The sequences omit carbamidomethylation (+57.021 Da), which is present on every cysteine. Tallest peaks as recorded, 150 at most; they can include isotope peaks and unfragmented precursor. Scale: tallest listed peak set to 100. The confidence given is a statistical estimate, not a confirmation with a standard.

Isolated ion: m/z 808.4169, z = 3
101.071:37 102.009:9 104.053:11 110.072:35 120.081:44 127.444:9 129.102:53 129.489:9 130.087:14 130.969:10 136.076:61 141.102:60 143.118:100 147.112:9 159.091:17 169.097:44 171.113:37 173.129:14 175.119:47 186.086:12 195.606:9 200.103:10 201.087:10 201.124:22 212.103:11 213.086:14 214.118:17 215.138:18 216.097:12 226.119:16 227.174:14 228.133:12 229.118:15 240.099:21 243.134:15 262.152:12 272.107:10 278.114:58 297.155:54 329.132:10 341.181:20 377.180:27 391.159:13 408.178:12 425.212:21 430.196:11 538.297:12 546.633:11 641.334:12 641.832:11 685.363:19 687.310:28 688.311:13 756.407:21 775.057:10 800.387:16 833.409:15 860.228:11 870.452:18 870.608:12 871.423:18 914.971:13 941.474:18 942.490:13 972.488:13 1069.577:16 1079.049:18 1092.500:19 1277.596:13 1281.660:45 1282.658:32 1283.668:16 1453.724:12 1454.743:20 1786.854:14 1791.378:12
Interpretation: AVPAQQFDIATPDKANAFYISR - high, 99%
Mods: none
Monoisotopic mass: 2422.2281 Da
Precursor mass error: +0.3 ppm
Explained intensity: 46%
Protein: Peptidase, M16 family (L490_3720, A0ABR4RMK5)
Location: 721-742
Observed mass: 2422.229 Da
What each peak is:
| m/z | ion |
|---|---|
| 101.07 | imm(Q) |
| 120.08 | imm(F) |
| 136.08 | imm(Y) |
| 143.12 | a2 |
| 171.11 | b2 |
| 175.12 | y1 |
| 262.15 | y2 |
| 297.16 | internal PAQ |
| 341.18 | internal PDK |
| 391.16 | internal QFD |
| 425.21 | internal PAQQ |
| 538.30 | y4 |
| 641.33 | y11++ |
| 641.83 | y11++ M+1 |
| 685.36 | y5 |
| 687.31 | internal PAQQFD |
| 688.31 | internal PAQQFD M+1 |
| 756.41 | y6 |
| 870.45 | y7 |
| 914.97 | y16++ |
| 941.47 | y8 |
| 1069.58 | y9 |
| 1281.66 | y11 |
| 1282.66 | y11 M+1 |
| 1283.67 | y11 M+2 |
| 1453.72 | y13 |

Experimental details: The sample was taken from Bordetella bronchiseptica. Conditions of this sample: material: cells; medium: Stainer-Scholte medium. Digestion was done with trypsin. The instrument was Q Exactive.